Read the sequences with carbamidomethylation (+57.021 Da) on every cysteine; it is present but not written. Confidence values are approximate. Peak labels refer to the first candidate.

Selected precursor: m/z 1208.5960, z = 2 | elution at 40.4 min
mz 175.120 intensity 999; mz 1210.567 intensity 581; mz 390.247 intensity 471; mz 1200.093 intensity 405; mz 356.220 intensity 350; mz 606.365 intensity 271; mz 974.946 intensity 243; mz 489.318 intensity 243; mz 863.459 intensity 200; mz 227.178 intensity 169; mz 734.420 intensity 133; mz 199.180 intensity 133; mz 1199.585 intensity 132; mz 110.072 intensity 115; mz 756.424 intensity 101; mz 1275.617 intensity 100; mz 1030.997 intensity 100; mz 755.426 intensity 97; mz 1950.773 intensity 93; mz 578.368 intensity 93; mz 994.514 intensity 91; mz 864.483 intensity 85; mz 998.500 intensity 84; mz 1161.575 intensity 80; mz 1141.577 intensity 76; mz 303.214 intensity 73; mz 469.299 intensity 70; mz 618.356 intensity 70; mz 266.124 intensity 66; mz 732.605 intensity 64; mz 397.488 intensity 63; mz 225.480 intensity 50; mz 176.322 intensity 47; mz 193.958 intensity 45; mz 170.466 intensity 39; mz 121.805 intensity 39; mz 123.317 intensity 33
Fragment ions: 175.120 = y1, 303.214 = y2, 390.247 = y3, 489.318 = y4, 618.356 = y5, 755.426 = y6, 998.500 = y8, 1161.575 = y9, 1275.617 = y10, 1030.997 = y16²⁺, 227.178 = b2, 356.220 = b3, 469.299 = b4, 606.365 = b5, 734.420 = b6, 863.459 = b7, 994.514 = b8, 1141.577 = b9, 199.180 = a2, 578.368 = a5, 1199.585 = parent-H2O²⁺, 1200.093 = parent-NH3²⁺, 110.072 = immonium H
Putative peptide: IIEIHQEMFNYNEHEVSKR, 99%
Mass error: +5.5 ppm | Intensity explained: 75% | Cleavages seen: 16 of 18 | From protein: Pre-mRNA-processing factor 39 (PRPF39, Q86UA1) | Order not fixed by the main ion series: N12-E13

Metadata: Organism: Homo sapiens. The digestion used trypsin. Fragmentation: HCD.